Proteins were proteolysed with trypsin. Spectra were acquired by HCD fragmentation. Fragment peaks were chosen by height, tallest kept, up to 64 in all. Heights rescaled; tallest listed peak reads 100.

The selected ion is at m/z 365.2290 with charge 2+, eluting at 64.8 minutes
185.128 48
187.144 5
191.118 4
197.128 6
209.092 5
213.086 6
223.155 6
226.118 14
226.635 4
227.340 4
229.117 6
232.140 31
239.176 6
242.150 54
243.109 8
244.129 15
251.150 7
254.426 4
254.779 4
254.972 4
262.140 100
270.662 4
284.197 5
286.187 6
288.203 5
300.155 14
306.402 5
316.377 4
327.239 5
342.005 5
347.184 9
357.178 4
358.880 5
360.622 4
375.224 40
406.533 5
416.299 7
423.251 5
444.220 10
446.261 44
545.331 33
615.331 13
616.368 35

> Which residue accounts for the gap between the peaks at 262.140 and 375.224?
gap=113.084; residue=leucine or isoleucine (L/I); residue mass=113.084

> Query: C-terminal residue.
Residue: lysine (K).

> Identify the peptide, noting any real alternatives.
IAVAIDK (99%)

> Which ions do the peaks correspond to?
y2 = 262.140 | int. AVA = 242.150 | b2 = 185.128 | y4 = 446.261 | y3 = 375.224 | y6 = 616.368 | y5 = 545.331 | y2-18 = 244.129 | int. AID = 300.155 | int. ID = 229.117 | b3 = 284.197

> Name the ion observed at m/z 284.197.
At m/z 284.197: b3, corresponding to the first 3 residues (IAV), charge 1+.